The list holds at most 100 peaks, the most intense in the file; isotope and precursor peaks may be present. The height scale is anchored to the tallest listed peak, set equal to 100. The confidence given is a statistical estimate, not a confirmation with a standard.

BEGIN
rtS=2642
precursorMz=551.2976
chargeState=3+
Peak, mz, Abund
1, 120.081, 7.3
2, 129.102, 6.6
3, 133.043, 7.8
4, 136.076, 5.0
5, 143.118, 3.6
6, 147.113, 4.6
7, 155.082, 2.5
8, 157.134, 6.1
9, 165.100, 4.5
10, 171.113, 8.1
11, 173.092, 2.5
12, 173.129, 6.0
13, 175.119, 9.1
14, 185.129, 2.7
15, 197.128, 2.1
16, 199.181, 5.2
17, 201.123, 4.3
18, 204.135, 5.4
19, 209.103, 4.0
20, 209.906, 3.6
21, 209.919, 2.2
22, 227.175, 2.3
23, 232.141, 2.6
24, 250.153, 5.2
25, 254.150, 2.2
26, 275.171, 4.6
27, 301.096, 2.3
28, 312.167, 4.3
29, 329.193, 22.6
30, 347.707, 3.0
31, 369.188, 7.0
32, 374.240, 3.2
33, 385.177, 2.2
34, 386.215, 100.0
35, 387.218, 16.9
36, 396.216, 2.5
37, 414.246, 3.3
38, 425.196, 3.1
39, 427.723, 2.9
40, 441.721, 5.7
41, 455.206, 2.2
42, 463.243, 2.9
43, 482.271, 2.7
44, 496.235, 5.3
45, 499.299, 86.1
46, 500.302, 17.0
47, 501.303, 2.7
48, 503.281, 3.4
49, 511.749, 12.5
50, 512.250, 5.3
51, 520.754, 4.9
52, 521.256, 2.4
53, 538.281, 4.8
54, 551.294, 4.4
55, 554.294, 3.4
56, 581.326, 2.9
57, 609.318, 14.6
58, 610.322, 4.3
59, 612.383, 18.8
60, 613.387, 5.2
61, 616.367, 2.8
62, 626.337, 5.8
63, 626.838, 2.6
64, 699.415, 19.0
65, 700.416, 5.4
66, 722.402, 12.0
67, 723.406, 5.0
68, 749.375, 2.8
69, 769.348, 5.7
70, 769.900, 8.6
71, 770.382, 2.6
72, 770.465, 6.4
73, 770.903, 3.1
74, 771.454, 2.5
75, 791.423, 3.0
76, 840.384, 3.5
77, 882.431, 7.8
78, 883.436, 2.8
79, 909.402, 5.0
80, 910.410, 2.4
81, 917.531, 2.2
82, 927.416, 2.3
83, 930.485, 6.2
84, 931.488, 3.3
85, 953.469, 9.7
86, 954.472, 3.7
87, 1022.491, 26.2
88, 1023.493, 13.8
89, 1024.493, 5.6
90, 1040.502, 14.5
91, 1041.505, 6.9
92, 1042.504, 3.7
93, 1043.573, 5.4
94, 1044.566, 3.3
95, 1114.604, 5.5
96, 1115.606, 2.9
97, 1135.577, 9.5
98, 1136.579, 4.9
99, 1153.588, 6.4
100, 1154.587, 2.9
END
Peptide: IGMVHALC(+57.02)ASLIGPGR, probability 99%
Modifications: carbamidomethylation on C8 | Formula: C71H122N22O19S2 | Precursor error: +0.7 ppm | Matched intensity: 83% | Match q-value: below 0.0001 | Neutral mass: 1650.871 Da
Labelled peaks: 133.043 [imm. C(cam)] | 143.118 [a2] | 155.082 [int(GP)] | 157.134 [int(AL-CO)] | 165.100 [y3²⁺] | 171.113 [b2] | 173.129 [int(SL-CO)] | 175.119 [y1] | 185.129 [int(AL)] | 199.181 [int(LI-CO)] | 201.123 [int(SL)] | 209.103 [int(HA)] | 227.175 [int(LI)] | 232.141 [y2] | 250.153 [y5²⁺] | 312.167 [y3-NH3] | 329.193 [y3] | 369.188 [y4-NH3] | 386.215 [y4] | 387.218 [y4 13C] | 425.196 [int(GMVH)] | 441.721 [b8²⁺] | 482.271 [y5-NH3] | 499.299 [y5] | 500.302 [y5 13C] | 501.303 [y5 13C2] | 511.749 [b10-H2O²⁺] | 512.250 [b10-H2O²⁺ 13C] | 520.754 [b10²⁺] | 521.256 [b10²⁺ 13C] | 538.281 [b5] | 551.294 [prec³⁺] | 581.326 [a6] | 609.318 [b6] | 610.322 [b6 13C] | 612.383 [y6] | 613.387 [y6 13C] | 626.337 [y12²⁺] | 626.838 [y12²⁺ 13C] | 699.415 [y7] | 700.416 [y7 13C] | 722.402 [b7] | 723.406 [b7 13C] | 769.900 [y15²⁺] | 882.431 [b8] | 883.436 [b8 13C] | 930.485 [y9] | 931.488 [y9 13C] | 953.469 [b9] | 954.472 [b9 13C] | 1022.491 [b10-H2O] | 1023.493 [b10-H2O 13C] | 1024.493 [b10-H2O 13C2] | 1040.502 [b10] | 1041.505 [b10 13C] | 1042.504 [b10 13C2] | 1043.573 [y10] | 1114.604 [y11] | 1115.606 [y11 13C] | 1135.577 [b11-H2O] | 1136.579 [b11-H2O 13C] | 1153.588 [b11] | 1154.587 [b11 13C]

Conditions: Organism(s): Cupriavidus necator H16. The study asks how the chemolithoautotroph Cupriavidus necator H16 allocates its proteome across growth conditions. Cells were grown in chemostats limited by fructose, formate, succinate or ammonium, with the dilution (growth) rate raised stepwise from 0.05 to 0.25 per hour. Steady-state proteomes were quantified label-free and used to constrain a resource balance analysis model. Experimental condition: strain: H16 (DSM 428); genome: GCA_000009285.2; material: whole cells; setting: chemostat steady state; medium: minimal medium, ammonium limitation (fructose carbon source); dilution rate: 0.20 per hour. Protease used: trypsin. The peptide ions were fragmented by HCD; the mass spectrometer was Q Exactive HF.